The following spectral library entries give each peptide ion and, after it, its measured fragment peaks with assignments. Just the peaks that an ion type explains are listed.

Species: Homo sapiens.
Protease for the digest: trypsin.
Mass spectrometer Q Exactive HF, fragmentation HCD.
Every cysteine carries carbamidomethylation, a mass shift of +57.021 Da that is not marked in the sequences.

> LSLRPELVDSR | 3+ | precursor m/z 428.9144
102.055/174 Imm-E
112.087/91 Imm-R-NH3
158.093/132 y1-NH3+
173.129/200 a2+
175.119/480 y1+
183.113/124 b2-H2O+
201.123/126 b2+
262.151/877 y2+
377.179/115 y3+
476.247/72 y4+
542.810/318 y9++
586.326/1000 y10++
696.406/135 b6+
815.429/142 y7+
Match confidence: very high

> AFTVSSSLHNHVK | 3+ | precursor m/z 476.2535
110.072/221 Imm-H
120.081/1000 Imm-F
129.102/393 y1-H2O+
130.086/214 y1-NH3+
147.113/445 y1+
191.118/640 a2+
219.114/190 b2+
497.282/97 y4+
504.766/248 y9++
554.298/130 y10++
604.824/176 y11++
634.338/115 y5+
921.482/63 y8+
1008.525/258 y9+
Match confidence: very high

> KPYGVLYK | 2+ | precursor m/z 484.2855
70.066/460 Imm-P
72.082/228 Imm-V
84.081/1000 Imm-K-NH3
86.097/559 Imm-L/I
101.108/74 a1+
129.102/527 y1-H2O+
130.087/197 y1-NH3+
136.076/244 Imm-Y
147.113/287 y1+
226.156/43 b2+
310.178/88 y2+
318.146/51 internal-PYG
371.210/95 b3-H2O+
389.219/47 b3+
417.214/106 internal-PYGV
420.236/76 y7++
423.260/64 y3+
475.773/72 precursor-NH3++
530.298/78 internal-PYGVL
579.354/62 y5+
658.397/65 b6+
742.413/102 y6+
821.451/49 b7+
839.468/243 y7+
Match confidence: very high